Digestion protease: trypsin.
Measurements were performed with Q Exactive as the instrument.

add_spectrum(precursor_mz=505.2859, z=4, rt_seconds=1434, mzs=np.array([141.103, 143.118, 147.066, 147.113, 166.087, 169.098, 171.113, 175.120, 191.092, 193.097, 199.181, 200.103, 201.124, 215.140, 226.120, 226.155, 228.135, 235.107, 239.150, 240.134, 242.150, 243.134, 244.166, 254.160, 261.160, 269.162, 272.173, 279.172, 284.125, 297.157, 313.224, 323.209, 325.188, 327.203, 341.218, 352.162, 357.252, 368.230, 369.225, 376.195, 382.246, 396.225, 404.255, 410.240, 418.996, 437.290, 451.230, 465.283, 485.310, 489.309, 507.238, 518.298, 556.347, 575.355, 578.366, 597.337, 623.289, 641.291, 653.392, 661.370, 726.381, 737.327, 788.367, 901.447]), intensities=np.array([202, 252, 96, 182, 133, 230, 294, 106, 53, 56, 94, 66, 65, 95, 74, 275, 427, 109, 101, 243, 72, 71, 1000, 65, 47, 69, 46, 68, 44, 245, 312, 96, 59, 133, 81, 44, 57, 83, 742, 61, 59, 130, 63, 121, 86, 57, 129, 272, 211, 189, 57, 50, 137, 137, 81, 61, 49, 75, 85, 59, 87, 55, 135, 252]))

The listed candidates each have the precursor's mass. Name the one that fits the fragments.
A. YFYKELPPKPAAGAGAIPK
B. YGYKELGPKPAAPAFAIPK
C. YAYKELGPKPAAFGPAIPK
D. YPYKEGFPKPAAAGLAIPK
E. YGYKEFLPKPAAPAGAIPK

Answer: E (YGYKEFLPKPAAPAGAIPK).

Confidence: 0.99
Peak assignments: y2 = 244.166; y2-H2O = 226.155; internal PKPAA = 465.283; b7 = 901.447; internal APAG = 297.157; internal PAA = 240.134; y5 = 485.310; y1 = 147.113; y6 = 556.347; b6 = 788.367; y7²⁺ = 327.203; b7²⁺ = 451.230; internal PAGAI = 410.240; internal PKP = 323.209; y7 = 653.392; internal KPAA = 368.230; b5 = 641.291; internal PAG = 226.120; internal GAI = 242.150; internal AGA = 200.103; b9³⁺ = 376.195; y3 = 357.252; a2 = 193.097; internal KEFL = 518.298; b5-H2O = 623.289